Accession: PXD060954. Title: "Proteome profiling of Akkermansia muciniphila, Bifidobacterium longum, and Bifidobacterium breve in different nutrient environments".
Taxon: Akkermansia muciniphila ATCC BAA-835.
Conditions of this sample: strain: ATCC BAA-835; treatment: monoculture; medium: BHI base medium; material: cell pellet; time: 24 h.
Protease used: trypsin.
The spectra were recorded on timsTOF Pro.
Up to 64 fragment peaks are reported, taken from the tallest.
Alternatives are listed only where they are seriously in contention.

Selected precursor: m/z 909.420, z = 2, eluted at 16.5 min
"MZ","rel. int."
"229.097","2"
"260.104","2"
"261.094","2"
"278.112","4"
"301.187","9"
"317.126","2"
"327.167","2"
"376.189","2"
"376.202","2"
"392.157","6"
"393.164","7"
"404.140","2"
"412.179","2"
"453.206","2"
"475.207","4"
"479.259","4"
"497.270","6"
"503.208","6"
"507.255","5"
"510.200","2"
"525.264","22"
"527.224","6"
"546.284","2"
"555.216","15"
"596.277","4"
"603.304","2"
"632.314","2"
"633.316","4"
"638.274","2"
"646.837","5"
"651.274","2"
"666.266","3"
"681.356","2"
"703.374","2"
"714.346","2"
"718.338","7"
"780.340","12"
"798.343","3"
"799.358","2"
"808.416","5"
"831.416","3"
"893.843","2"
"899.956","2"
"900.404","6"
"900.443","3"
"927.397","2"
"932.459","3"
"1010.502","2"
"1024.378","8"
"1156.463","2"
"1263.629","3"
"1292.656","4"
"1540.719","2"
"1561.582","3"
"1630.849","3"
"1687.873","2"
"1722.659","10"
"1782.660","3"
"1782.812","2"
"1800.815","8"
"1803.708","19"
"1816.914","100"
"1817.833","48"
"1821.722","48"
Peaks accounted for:
301.187	y3 +PGK
546.284	y6 +SSA
603.304	y7 +G
718.338	y8 +N(deam)
831.416	y9 +I
932.459	y10 +T
1263.629	y13 +PSF
632.314	y13 2+
1540.719	y15 +NY
278.112	b2 +YN
392.157	b3 +N
555.216	b4 +Y
260.104	b2-H2O
527.224	a4
900.404	parent-H2O 2+
1817.833	parent
Peptide: YNNYPSFTIN(deam)GSSAPGK
Certainty: fairly high, 90%
Mods: deamidation on N10 | Formula: C81H116N20O28 | Cleavages seen: 9 of 16 | Species: Akkermansia muciniphila | Order taken from the database: Y1-N2, P5-F7, S12-A14, P15-K17